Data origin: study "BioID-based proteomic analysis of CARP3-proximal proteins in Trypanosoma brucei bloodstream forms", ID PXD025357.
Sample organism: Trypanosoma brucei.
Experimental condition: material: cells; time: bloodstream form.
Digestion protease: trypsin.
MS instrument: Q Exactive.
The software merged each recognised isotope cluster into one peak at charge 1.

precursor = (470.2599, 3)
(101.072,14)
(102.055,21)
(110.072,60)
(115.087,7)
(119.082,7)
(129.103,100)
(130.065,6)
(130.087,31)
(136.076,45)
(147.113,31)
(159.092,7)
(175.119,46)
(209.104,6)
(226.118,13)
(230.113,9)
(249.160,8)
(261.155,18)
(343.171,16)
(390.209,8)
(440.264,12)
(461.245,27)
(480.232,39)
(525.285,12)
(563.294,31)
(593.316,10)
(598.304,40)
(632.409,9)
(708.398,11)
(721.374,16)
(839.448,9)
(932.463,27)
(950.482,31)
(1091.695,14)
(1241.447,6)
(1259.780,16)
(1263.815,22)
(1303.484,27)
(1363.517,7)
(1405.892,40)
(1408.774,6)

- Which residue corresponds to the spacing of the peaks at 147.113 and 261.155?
  For a gap of 114.042, the match is asparagine (N), with residue mass 114.043.

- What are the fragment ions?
  129.103 [y1-H2O+], 110.072 [imm(H)], 480.232 [b4+], 147.113 [y1+], 130.087 [y1-NH3+], 950.482 [b8+], 932.463 [b8-H2O+], 261.155 [y2+], 721.374 [b6+], 343.171 [b3+], 101.072 [imm(Q)], 593.316 [b5+], 1408.774 [parent+]

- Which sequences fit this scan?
  RADHIQTQVVNK
Match probability: 99%
Alternatives: none

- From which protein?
  Dynein heavy chain, putative (Tb04.5E12.710, Q580B5), residues 686 to 697.

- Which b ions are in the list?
  b3, b4, b5, b6 and b8.

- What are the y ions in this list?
  y1 and y2.

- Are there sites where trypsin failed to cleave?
  Number missed: 1, directly after R1.